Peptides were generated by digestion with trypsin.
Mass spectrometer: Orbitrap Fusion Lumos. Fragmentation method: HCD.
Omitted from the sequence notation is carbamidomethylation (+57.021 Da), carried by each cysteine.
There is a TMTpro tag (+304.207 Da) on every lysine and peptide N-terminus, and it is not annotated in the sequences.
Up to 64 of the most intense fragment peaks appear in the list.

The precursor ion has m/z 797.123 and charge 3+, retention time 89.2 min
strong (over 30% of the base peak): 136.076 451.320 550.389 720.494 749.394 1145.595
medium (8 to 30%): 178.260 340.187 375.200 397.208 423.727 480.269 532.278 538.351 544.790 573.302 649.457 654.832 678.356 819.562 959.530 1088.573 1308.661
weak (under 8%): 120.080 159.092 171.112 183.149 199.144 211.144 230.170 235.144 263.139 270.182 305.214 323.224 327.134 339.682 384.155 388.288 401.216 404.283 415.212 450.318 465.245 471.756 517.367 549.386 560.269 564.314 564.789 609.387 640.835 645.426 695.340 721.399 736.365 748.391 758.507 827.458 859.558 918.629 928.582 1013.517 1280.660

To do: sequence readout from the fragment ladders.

For the precursor at m/z 797.123 in charge state 3+, the neutral mass is 2388.347 Da.

y ions: C-terminus first, starting mass water plus a proton (19.018):
y1 451.320: +432.302 = K(+304.21)
y2 550.389: +99.069 = V
y3 649.457: +99.068 = V
y4 720.494: +71.037 = A
y5 819.562: +99.068 = V
y6 918.629: +99.067 = V
MH+ - last y ion: 1470.73 = an unassigned stretch

Series: b; read from: N-terminus; start: a proton (1.007):
b1 465.245: +464.238 = C(+57.02) with the terminal +304.21
b2 564.314: +99.069 = V
b3 678.356: +114.042 = N
b4 749.394: +71.038 = A
b6 959.530: +210.136 = a gap consistent with L/I + P
b7 1088.573: +129.043 = E
b8 1145.595: +57.022 = G
b9 1308.661: +163.066 = Y

From b 1308.661, y 918.629 and the neutral mass: 163.07 = Y

So far the sequence reads CVNA[210.136 Da]EGYYVVAVVK, with masses in place of the unread parts.

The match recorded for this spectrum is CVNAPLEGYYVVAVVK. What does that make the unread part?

210.136 Da is PL, whose residues add up to 210.137.
Calculated mass 2388.337 Da; observed 2388.347 Da.

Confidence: confident
Ions assigned:
- 136.076: immonium Y
- 171.112: int VA
- 183.149: int PL-CO
- 199.144: int VV
- 211.144: int PL
- 235.144: int YV-CO
- 263.139: int YV
- 270.182: int VVA
- 305.214: intact tag
- 327.134: int YY
- 340.187: int PLE
- 384.155: int GYY
- 397.208: int PLEG
- 451.320: y1
- 465.245: b1
- 550.389: y2
- 560.269: int PLEGY
- 564.314: b2
- 649.457: y3
- 678.356: b3
- 720.494: y4
- 721.399: a4
- 749.394: b4
- 819.562: y5
- 918.629: y6
- 959.530: b6
- 1088.573: b7
- 1145.595: b8
- 1280.660: a9
- 1308.661: b9